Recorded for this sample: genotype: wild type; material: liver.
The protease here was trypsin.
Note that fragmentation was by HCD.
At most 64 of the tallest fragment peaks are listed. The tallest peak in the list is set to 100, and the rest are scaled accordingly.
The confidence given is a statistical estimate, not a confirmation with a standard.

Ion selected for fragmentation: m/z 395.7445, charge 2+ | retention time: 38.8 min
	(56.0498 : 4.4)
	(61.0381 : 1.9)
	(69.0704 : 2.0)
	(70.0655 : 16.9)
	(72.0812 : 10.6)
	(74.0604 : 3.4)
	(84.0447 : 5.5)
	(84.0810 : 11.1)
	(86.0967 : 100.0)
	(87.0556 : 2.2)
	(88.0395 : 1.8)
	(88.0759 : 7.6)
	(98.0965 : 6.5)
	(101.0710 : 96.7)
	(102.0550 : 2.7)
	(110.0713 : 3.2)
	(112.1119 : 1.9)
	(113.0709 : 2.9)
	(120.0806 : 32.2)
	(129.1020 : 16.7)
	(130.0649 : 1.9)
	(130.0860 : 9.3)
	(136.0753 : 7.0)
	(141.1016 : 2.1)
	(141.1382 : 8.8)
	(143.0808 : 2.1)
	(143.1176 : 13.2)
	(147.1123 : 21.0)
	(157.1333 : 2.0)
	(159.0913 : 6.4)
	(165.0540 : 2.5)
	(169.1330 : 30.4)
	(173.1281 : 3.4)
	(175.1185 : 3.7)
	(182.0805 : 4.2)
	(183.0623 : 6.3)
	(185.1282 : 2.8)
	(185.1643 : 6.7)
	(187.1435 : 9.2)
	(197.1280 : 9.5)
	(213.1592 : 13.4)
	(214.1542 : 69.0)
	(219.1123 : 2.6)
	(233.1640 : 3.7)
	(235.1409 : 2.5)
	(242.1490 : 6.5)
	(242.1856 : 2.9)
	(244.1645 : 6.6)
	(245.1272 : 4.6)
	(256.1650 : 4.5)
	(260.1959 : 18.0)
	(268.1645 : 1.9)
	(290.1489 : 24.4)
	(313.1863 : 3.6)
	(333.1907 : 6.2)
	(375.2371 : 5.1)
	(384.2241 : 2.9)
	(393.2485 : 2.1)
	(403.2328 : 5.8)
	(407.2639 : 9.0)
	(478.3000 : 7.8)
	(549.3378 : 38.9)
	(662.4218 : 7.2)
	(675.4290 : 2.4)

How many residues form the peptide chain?
7 amino acid residues.

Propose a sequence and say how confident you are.
[+57.0215]-ALAAFLK - strong, 85%; another sequence or form - very weak, 15%

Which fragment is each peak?
86.0967 imm L/I, 101.0710 a1, 214.1542 a2, 549.3378 y5, 120.0806 imm F, 290.1489 int(AAF), 147.1123 y1, 260.1959 y2, 129.1020 y1-H2O, 84.0810 imm K-NH3, 130.0860 y1-NH3, 407.2639 y3, 478.3000 y4, 662.4218 y6, 242.1490 b2, 403.2328 int(LAAF), 256.1650 int(LAA), 313.1863 b3, 242.1856 y2-H2O, 384.2241 b4, 185.1282 int(LA), 219.1123 int(AF), 143.0808 int(AA), 157.1333 int(LA-CO)

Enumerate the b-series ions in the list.
b2, b3 and b4.

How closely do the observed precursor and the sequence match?
Calc. m/z 395.7447, error -0.5 ppm.